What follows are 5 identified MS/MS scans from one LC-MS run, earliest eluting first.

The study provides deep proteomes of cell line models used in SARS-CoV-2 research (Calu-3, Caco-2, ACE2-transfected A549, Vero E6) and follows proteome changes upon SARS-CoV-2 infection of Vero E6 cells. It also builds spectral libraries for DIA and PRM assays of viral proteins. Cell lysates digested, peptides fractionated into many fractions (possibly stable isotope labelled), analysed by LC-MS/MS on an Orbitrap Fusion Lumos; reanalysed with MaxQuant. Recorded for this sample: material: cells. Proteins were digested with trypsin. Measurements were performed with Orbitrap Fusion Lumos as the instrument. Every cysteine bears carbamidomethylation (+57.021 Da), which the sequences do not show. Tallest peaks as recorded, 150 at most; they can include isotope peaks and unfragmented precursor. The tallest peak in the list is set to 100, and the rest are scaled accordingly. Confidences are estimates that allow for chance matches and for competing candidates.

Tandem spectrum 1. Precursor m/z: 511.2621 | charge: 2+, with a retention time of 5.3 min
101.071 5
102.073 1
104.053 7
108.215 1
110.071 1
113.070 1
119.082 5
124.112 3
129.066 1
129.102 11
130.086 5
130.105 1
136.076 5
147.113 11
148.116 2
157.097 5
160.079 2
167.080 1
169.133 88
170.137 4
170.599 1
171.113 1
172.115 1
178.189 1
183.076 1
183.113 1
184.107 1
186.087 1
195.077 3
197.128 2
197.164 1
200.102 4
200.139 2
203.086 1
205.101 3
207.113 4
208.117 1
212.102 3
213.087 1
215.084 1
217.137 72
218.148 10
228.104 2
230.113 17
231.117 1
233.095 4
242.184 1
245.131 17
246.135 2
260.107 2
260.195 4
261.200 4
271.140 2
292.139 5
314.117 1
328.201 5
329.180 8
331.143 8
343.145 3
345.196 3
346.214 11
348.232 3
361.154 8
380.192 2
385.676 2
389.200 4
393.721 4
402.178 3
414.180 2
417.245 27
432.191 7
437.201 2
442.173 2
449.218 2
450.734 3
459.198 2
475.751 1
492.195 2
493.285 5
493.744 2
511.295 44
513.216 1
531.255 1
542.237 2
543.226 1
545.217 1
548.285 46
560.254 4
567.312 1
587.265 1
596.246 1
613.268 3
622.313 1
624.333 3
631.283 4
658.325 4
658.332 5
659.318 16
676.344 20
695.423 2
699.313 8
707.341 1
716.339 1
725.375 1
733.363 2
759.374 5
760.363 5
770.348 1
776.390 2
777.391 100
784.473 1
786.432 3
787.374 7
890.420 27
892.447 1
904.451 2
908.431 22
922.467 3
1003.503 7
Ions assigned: 147.113 y1, 218.148 y2, 417.245 y4, 548.285 y5, 676.344 y6, 777.391 y7, 389.200 y7 2+, 908.431 y8, 245.131 b2, 129.102 y1-H2O, 130.086 y1-NH3, 200.139 y2-H2O, 329.180 y3-NH3, 531.255 y5-NH3, 659.318 y6-NH3, 759.374 y7-H2O, 760.363 y7-NH3, 380.192 y7-H2O 2+, 890.420 y8-H2O, 587.265 b5-H2O, 217.137 a2, 200.102 internal-AQ, 203.086 internal-MA, 205.101 internal-MT-CO, 212.102 internal-TQ-H2O, 215.084 internal-MT-H2O, 230.113 internal-TQ, 233.095 internal-MT, 260.107 internal-QM, 271.140 internal-AQA, 331.143 internal-QMA, 343.145 internal-MTQ-H2O, 361.154 internal-MTQ, 402.178 internal-MAQA, 432.191 internal-TQMA, 459.198 internal-QMAQ, 492.195 internal-MTQM, 101.071 imm(Q), 104.053 imm(M), 102.073 imm(Q) isotope, 130.105 y1-H2O isotope, 148.116 y1 isotope, 231.117 internal-TQ isotope, 246.135 b2 isotope
Ranked matches:
- LMTQMAQAK (99%)
Calculated monoisotopic mass: 1020.5096 Da; Residues whose order the peaks leave open: A6-Q7

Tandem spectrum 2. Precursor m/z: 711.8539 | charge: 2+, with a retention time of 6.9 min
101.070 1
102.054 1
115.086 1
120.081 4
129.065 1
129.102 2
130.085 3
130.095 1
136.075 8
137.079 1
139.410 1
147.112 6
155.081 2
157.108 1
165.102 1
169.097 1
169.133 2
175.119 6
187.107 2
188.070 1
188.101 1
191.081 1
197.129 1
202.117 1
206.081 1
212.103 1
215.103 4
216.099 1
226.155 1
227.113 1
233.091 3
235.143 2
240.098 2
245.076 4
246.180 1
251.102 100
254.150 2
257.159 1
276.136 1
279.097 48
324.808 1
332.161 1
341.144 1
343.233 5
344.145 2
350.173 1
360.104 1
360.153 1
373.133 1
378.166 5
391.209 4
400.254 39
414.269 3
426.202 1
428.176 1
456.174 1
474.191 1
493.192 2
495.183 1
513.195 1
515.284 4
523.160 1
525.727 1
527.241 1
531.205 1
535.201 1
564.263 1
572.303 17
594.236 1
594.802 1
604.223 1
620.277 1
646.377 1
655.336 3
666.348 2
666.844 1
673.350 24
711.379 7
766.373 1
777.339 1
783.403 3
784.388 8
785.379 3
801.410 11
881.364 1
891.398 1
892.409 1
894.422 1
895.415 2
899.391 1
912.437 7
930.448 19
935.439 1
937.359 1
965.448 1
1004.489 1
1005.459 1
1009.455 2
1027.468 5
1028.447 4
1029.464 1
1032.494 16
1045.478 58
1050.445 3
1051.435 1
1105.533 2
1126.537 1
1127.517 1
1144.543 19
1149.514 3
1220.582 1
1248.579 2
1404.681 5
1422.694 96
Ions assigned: 175.119 y1, 935.439 y7, 1032.494 y8, 594.802 y9 2+, 391.209 b3, 777.339 b6, 937.359 b7, 1050.445 b8, 525.727 b8 2+, 1149.514 b9, 1248.579 b10, 157.108 y1-H2O, 257.159 y2-NH3, 1220.582 a10, 1422.694 precursor, 102.054 imm(E), 120.081 imm(F)
Ranked matches:
- FSRPCECLVVR (90%)
Calculated monoisotopic mass: 1421.6908 Da; Residues whose order the peaks leave open: F1-S2, C5-E6

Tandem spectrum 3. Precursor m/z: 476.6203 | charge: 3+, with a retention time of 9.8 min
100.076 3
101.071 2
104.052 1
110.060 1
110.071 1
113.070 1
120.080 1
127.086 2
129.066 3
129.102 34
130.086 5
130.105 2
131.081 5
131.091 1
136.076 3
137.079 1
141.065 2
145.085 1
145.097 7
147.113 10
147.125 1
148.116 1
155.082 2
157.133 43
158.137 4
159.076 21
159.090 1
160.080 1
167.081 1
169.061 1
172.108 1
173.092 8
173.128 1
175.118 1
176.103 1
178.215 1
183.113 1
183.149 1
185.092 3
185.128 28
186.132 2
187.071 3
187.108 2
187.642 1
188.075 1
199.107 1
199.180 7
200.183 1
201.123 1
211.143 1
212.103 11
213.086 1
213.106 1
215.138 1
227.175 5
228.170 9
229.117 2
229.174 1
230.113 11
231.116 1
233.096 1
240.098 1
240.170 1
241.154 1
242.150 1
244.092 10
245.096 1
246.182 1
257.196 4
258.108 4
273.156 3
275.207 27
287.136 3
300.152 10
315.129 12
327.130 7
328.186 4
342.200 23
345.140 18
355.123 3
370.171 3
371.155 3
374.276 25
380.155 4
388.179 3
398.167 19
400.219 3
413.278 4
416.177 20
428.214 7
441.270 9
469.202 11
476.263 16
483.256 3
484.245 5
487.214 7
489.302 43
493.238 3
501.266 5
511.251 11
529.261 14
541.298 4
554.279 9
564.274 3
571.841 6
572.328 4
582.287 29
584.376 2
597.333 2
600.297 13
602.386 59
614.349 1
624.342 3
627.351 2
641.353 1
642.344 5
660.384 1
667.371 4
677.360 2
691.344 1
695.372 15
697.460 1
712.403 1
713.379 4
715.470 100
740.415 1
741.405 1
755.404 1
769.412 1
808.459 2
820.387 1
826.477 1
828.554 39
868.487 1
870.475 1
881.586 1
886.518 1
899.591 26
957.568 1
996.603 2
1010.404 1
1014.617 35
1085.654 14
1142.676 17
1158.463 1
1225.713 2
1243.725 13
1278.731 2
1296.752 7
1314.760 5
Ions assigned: 147.113 y1, 246.182 y2, 374.276 y3, 187.642 y3 2+, 489.302 y4, 602.386 y5, 715.470 y6, 328.186 b3, 713.379 b7, 129.102 y1-H2O, 130.086 y1-NH3, 228.170 y2-H2O, 584.376 y5-H2O, 697.460 y6-H2O, 695.372 b7-H2O, 808.459 b8-H2O, 342.200 internal-LLD, 130.105 y1-H2O isotope, 131.091 y1-NH3 isotope, 148.116 y1 isotope, 229.174 y2-H2O isotope
Ranked matches:
- VVEEAKGLLDKVK (95%)
Calculated monoisotopic mass: 1426.8395 Da; Residues whose order the peaks leave open: V1-E3, E4-G7

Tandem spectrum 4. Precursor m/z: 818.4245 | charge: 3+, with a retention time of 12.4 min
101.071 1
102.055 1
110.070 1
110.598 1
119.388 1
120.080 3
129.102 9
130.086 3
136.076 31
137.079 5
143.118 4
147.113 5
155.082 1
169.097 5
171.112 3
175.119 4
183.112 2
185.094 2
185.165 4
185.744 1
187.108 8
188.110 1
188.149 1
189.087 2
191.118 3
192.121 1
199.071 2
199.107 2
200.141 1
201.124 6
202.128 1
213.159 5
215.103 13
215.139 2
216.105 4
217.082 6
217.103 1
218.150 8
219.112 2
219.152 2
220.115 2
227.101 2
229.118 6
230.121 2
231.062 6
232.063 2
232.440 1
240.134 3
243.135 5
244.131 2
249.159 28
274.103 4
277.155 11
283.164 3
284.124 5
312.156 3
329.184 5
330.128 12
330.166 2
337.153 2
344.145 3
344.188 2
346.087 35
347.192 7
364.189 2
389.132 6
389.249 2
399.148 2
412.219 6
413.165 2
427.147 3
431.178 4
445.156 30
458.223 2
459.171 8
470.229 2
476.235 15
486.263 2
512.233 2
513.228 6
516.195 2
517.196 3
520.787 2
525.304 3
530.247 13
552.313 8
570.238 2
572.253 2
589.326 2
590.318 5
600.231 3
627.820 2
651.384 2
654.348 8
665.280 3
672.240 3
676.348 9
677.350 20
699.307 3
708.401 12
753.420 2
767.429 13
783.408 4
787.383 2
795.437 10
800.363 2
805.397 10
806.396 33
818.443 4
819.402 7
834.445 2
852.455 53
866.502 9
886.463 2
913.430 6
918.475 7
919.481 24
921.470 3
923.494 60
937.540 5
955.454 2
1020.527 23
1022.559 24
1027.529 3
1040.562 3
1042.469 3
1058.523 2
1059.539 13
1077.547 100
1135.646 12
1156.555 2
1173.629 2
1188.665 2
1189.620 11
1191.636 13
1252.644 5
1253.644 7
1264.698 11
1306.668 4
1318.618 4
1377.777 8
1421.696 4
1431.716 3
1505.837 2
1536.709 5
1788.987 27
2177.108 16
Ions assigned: 175.119 y1, 389.249 y3, 552.313 y4, 651.384 y5, 708.401 y6, 795.437 y7, 852.455 y8, 923.494 y9, 1022.559 y10, 1135.646 y11, 1264.698 y12, 1377.777 y13, 1788.987 y17, 2177.108 y21, 277.155 b2, 364.189 b3, 665.280 b6, 1318.618 b12, 1431.716 b13, 834.445 y8-H2O, 249.159 a2, 244.131 internal-SGV, 274.103 internal-SEG, 284.124 internal-PGE, 389.132 internal-SEGD, 399.148 internal-EGDP, 412.219 internal-PGEK, 525.304 internal-PGEKL, 654.348 internal-PGEKLE, 102.055 imm(E), 136.076 imm(Y), 137.079 imm(Y) isotope
Ranked matches:
- LYSEGDPGEKLELVAGSGVYITR (99%)
Calculated monoisotopic mass: 2452.2486 Da; Residues whose order the peaks leave open: L1-Y2, E4-D6, P7-K10, I21-T22

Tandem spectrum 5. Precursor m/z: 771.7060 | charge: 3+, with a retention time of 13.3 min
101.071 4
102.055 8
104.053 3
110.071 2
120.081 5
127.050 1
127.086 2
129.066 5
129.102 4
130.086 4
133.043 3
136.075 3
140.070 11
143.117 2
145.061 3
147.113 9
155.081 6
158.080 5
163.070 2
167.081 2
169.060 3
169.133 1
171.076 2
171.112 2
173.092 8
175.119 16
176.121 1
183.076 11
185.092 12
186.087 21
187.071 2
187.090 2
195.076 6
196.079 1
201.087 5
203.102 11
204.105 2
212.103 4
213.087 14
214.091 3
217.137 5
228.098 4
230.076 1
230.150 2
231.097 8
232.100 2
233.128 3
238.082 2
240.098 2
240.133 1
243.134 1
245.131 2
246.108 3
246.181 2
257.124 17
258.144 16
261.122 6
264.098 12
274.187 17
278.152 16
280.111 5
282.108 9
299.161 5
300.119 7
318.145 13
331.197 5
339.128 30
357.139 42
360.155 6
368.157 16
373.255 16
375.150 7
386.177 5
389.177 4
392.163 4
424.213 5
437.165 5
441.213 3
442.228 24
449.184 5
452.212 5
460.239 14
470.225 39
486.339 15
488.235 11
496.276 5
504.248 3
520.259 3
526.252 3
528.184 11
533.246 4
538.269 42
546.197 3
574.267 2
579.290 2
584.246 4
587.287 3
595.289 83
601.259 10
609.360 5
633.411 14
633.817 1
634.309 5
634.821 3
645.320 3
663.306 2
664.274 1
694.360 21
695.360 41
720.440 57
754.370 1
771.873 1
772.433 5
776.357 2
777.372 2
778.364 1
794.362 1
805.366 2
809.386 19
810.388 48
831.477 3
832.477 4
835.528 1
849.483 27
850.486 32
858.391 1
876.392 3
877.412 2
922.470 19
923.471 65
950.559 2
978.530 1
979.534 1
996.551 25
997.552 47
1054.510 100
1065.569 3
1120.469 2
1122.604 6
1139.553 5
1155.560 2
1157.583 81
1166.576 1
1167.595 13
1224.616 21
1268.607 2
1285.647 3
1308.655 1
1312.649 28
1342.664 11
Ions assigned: 147.113 y1, 246.181 y2, 496.276 y4, 609.360 y5, 835.528 y7, 950.559 y8, 1065.569 y9, 1122.604 y10, 1308.655 y12, 533.246 b4, 805.366 b7, 876.392 b8, 1120.469 b10, 129.102 y1-H2O, 130.086 y1-NH3, 858.391 b8-H2O, 777.372 a7, 102.055 imm(E), 110.071 imm(H), 120.081 imm(F), 136.075 imm(Y)
Ranked matches:
- FFHTGTNAEDAGDDLLLSYVK (90%)
Calculated monoisotopic mass: 2312.0961 Da; Residues whose order the peaks leave open: F1-T4, G5-N7, S18-Y19